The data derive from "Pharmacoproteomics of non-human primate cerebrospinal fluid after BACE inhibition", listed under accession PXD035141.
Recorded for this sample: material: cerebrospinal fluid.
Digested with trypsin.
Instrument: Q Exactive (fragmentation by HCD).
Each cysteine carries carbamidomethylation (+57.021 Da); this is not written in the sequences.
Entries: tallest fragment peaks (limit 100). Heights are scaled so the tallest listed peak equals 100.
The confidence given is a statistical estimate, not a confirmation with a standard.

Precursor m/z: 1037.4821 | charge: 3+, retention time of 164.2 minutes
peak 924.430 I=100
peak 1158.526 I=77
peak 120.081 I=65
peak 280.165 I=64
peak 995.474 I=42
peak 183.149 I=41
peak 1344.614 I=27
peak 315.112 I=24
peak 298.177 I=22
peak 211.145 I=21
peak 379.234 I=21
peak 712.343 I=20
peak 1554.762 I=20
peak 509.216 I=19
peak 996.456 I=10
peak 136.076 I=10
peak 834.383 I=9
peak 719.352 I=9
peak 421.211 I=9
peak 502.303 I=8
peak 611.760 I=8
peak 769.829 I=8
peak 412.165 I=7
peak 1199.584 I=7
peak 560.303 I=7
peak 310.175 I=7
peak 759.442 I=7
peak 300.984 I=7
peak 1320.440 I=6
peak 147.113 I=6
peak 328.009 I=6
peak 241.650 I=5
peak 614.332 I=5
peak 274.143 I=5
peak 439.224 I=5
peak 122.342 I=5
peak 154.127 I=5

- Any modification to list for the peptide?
  No, none.

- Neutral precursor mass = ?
  It is 3109.424 Da, since (m/z − 1.00728) × 3 gives that value.

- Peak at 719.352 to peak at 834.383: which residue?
  The residue matching the gap of 115.031 is aspartate (D), residue mass 115.027.

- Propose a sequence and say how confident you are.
  CGPPPPIDNGDTTSFPLSVYAPDSSVEYK (high)

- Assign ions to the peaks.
  120.08 F immonium, 136.08 Y immonium, 147.11 y1, 183.15 internal PI-CO, 211.15 internal PI, 280.17 internal PLS-H2O, 298.18 internal PLS, 310.18 y2, 315.11 b3, 412.17 b4, 421.21 y3-H2O, 439.22 y3, 502.30 internal PPPPI, 509.22 b5, 560.30 internal PLSVY, 712.34 y6, 719.35 b7, 834.38 b8, 924.43 y8, 995.47 y9, 1158.53 y10, 1344.61 y12, 1554.76 y14